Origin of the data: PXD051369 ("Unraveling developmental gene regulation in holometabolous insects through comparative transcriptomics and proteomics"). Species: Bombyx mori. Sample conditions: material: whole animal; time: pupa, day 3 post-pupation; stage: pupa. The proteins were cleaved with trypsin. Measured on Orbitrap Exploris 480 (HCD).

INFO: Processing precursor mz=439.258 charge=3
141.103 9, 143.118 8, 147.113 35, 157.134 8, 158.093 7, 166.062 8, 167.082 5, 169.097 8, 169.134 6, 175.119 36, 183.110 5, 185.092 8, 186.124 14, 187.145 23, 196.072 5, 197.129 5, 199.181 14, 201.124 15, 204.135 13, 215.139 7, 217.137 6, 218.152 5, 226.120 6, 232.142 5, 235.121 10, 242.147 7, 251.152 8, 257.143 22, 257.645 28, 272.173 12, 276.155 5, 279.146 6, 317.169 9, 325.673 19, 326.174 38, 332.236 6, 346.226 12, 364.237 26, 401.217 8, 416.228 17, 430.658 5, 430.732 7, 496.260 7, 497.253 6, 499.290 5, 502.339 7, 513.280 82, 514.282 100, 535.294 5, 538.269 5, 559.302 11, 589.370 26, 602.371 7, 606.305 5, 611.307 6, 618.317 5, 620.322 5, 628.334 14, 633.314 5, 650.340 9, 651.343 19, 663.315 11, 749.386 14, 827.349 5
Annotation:
147.113 → y1
499.290 → b4
502.339 → y4
589.370 → y5
611.307 → b5-NH3
628.334 → b5
Candidates, best first: {"KLEQEVSGLK(cam)K": "35%"}
Neutral mass: 1314.752 Da